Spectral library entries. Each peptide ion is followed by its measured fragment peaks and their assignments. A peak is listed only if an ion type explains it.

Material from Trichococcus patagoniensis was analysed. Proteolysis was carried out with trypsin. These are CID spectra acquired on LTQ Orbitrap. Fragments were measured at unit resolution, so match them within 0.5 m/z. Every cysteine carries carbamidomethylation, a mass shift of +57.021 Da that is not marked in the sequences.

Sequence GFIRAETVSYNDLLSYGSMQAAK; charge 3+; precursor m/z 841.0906
[
635.4,"35" = y6
692.4,"74" = y7
733.7,"53" = b13++
781.2,"35" = y14++
824.8,"59" = y15++
855.2,"34" = y8
874.5,"21" = b8
915.3,"78" = b16++
942.3,"100" = y9
1108.2,"23" = b20-H2O++
1117.0,"78" = b20++
1152.5,"43" = b21++
1188.4,"37" = b22++
]
Confidence: 99%

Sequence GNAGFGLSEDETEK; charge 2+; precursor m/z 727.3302
[
429.8,"22" = b5-NH3
446.8,"5" = b5
487.1,"15" = b6-NH3
505.9,"8" = y4
600.0,"32" = b7-NH3
606.2,"10" = y11++
617.0,"13" = b7
621.0,"6" = y5
641.6,"18" = y12++
686.1,"8" = b8-H2O
687.1,"10" = b8-NH3
704.2,"5" = b8
718.5,"36" = precursor-H2O++
750.2,"13" = y6
837.1,"82" = y7
948.0,"6" = b10
950.1,"16" = y8
1007.1,"100" = y9
1154.3,"11" = y10
1211.4,"32" = y11
1307.2,"7" = b13
]
Confidence: 99%

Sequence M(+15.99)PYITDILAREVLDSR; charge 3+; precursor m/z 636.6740
[
244.8,"7" = b2
262.2,"75" = y2
490.3,"4" = y4
521.0,"8" = b4
529.9,"6" = y9++
586.5,"33" = y10++
587.8,"13" = y15+++
660.2,"11" = b11++
694.5,"60" = y12++
709.8,"16" = b12++
719.2,"7" = b6-H2O
751.0,"39" = y13++
766.3,"9" = b13++
815.0,"100" = b14-H2O++
824.3,"58" = b14++
832.8,"51" = y14++
881.0,"20" = y15++
]
Confidence: 99%

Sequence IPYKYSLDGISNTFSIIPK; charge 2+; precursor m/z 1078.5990
[
843.7,"11" = b15++
865.2,"35" = b7
866.0,"17" = b7 iso1
892.1,"34" = y16++
957.0,"15" = b17++
980.3,"55" = b8
981.2,"24" = b8 iso1
1006.3,"77" = y9
1007.4,"21" = y9 iso1
1037.3,"21" = b9
1069.5,"9" = precursor-H2O++
1150.4,"40" = b10
1151.2,"10" = b10 iso1
1176.3,"100" = y11
1177.3,"38" = y11 iso1
1291.4,"34" = y12
1491.5,"24" = y14
1492.7,"26" = y14 iso1
1654.5,"25" = y15
1655.4,"20" = y15 iso1
1799.8,"42" = b16
1800.7,"23" = b16 iso1
]
Confidence: 99%

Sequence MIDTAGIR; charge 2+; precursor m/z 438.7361
[
216.9,"38" = a2
245.0,"26" = b2
345.2,"11" = y3
360.1,"6" = b3
416.2,"7" = y4
429.7,"15" = precursor-H2O++
517.2,"8" = y5
614.3,"18" = y6-H2O
632.3,"100" = y6
727.3,"3" = y7-H2O
745.3,"12" = y7
]
Confidence: 99%

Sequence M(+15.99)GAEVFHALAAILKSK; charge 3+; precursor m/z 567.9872
[
394.5,"25" = b7++ or y11-H2O+++
458.0,"8" = y9++
486.7,"22" = b9++
500.3,"27" = y14+++
522.1,"16" = b10++
548.9,"38" = b11-H2O++
557.9,"17" = b11++
649.7,"11" = y12++
714.0,"100" = y13++
730.3,"9" = y7
749.4,"24" = y14++
843.6,"12" = y8
]
Confidence: 99%